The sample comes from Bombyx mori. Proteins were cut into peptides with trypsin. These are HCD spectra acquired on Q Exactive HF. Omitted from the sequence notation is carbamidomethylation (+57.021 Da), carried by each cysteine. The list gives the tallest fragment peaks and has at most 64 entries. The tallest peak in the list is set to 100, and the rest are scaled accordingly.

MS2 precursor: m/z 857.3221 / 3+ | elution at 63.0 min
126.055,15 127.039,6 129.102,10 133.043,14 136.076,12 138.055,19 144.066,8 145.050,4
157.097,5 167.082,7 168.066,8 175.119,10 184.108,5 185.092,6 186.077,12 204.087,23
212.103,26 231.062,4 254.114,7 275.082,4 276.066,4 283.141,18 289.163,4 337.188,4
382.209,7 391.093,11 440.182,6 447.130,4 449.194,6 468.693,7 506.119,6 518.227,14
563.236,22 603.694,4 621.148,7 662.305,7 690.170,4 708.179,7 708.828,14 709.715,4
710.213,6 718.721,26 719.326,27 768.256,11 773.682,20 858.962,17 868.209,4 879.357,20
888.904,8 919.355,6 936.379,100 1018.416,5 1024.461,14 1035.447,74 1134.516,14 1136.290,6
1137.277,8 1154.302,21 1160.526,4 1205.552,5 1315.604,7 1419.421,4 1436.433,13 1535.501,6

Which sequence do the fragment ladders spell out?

The 3+ precursor at m/z 857.3221 corresponds to a neutral mass of 2568.944 Da.

y-ion series, C-terminus onward, starting at 19.018 (water plus a proton):
y1 175.119: +156.101 = R
y2 289.163: +114.044 = N
y3 449.194: +160.031 = C(+57.02)
y4 563.236: +114.042 = N
y5 662.305: +99.069 = V
y6 719.326: +57.021 = G
y7 879.357: +160.031 = C(+57.02)
y8 936.379: +57.022 = G
y9 1035.447: +99.068 = V
y10 1134.516: +99.069 = V
y11 1205.552: +71.036 = A
From the final y ion to the whole peptide (MH+): 1364.40 = a gap, not read here

We read the b series from the N-terminus, starting from a proton (1.007):
b2 231.062: +230.055 = maybe D + D
b3 391.093: +160.031 = C(+57.02)
b4 506.119: +115.026 = D
b5 621.148: +115.029 = D
b6 708.179: +87.031 = S
b7 868.209: +160.030 = C(+57.02)
b ion 1154.302: +286.093 = a gap, not read here
b ion 1436.433: +282.131 = a gap, not read here
b ion 1535.501: +99.068 = V

Joining the ladders at b 1154.302 and y 1205.552: 211.11 = a mass that would fit N + P

From these steps alone: [230.055 Da]CDDSC[286.093 Da][211.11 Da]AVVGCGVNCNR.

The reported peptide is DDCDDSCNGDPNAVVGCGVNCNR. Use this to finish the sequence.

230.055 = DD (calculated 230.054)
286.093 = NGD (calculated 286.091)
211.11 = PN (calculated 211.096)
Whole peptide: calculated 2568.932 Da, measured 2568.944.

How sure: 0.99
Ions assigned: 936.379 y8, 1035.447 y9, 719.326 y6, 212.103 int PN, 563.236 y4, 1154.302 b10, 879.357 y7, 283.141 int PNA, 1134.516 y10, 708.828 y13++, 133.043 C(cam) immonium, 518.227 y9++, 1436.433 b13, 391.093 b3, 129.102 int VG-CO, 175.119 y1, 1137.277 b10-NH3, 468.693 y8++, 621.148 b5, 708.179 b6, 662.305 y5, 382.209 int PNAV, 449.194 y3, 440.182 y7++, 919.355 y8-NH3, 1535.501 b14, 1136.290 b10-H2O, 506.119 b4, 184.108 int PN-CO, 1205.552 y11, 157.097 int VG, 1018.416 y9-NH3, 231.062 b2, 289.163 y2, 447.130 int CNGD, 276.066 int DC, 275.082 int CN, 690.170 b6-H2O, 868.209 b7